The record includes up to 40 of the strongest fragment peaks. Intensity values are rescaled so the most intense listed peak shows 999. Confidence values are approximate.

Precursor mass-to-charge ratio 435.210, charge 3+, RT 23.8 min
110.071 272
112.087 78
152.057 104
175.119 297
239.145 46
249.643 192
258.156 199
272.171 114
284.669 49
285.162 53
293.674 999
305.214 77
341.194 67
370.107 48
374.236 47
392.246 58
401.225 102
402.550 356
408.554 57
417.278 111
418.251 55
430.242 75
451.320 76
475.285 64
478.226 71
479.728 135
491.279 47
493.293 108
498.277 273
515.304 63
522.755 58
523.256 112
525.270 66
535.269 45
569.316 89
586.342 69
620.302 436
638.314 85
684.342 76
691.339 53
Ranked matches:
1) (tmtpro)-S(ph)MDAPSRR	almost certain
Mods: a TMTpro tag on the N-terminus and phosphorylation on S1 | Formula: C43[13C]7H88N15[15N]2O19PS | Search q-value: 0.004 | Protein match: U2 snRNP-associated SURP motif-containing protein (U2SURP, O15042) | Protein positions: 244-251 | Taxon: Homo sapiens | Order not shown by the fragments: S1-D3, S6-R7
Peak labels: 175.119 y1 | 418.251 y3 | 515.304 y4 | 258.156 y4++ | 586.342 y5 | 293.674 y5++ | 401.225 y3-NH3 | 498.277 y4-NH3 | 249.643 y4-NH3++ | 569.316 y5-NH3 | 284.669 y5-H2O++ | 285.162 y5-NH3++ | 684.342 y6-NH3 | 620.302 b3-H3PO4 | 691.339 b4-H3PO4 | 402.550 p-H3PO4+++ | 341.194 int(PSR) | 112.087 immonium R-NH3 | 305.214 whole tag

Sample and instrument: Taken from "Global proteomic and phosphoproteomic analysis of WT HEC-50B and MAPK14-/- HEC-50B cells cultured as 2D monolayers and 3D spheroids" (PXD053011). The sample derives from Homo sapiens. Proteins were cut into peptides with trypsin. The instrument was Orbitrap Exploris 480, and the fragmentation method was HCD.